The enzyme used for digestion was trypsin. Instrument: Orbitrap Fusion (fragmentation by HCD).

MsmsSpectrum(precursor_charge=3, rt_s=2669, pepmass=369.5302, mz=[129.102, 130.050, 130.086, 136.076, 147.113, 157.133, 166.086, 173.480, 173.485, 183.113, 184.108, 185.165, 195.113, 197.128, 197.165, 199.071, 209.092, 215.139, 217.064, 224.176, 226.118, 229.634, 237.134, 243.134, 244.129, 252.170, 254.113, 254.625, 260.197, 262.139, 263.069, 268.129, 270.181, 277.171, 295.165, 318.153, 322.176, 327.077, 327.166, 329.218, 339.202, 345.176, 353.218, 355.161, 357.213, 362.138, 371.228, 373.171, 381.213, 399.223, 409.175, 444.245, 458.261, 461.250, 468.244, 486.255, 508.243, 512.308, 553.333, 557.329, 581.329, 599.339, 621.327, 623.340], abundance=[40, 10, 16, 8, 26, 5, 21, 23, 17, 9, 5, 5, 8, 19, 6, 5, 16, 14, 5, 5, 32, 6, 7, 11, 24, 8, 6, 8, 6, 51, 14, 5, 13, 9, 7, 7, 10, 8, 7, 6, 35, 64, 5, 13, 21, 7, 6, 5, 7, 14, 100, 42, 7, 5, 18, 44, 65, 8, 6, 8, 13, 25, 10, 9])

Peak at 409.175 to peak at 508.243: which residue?
Spacing 99.068 -> valine (V), residue mass 99.068.

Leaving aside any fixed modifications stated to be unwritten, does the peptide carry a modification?
Yes. Modification entry: oxidation on M7.

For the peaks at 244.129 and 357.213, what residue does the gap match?
That is a gap of 113.084, so it matches leucine or isoleucine (L/I) (residue mass 113.084).

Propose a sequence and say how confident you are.
DKLELVM(ox)DK (99%)

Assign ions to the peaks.
147.113 [y1]; 262.139 [y2]; 409.175 [y3]; 508.243 [y4]; 254.625 [y4++]; 621.327 [y5]; 244.129 [b2]; 357.213 [b3]; 486.255 [b4]; 599.339 [b5]; 129.102 [y1-H2O]; 130.086 [y1-NH3]; 345.176 [y3-CH4SO]; 444.245 [y4-CH4SO]; 557.329 [y5-CH4SO]; 226.118 [b2-H2O]; 339.202 [b3-H2O]; 468.244 [b4-H2O]; 581.329 [b5-H2O]; 329.218 [a3]; 458.261 [a4]; 215.139 [internal LE-CO]; 243.134 [internal LE]; 263.069 [internal M(ox)D]; 353.218 [internal KLE-H2O]; 362.138 [internal VM(ox)D]; 371.228 [internal KLE]

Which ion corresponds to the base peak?
The peak at m/z 409.175 is assigned to y3, which represents the last 3 residues (MDK), charge 1+.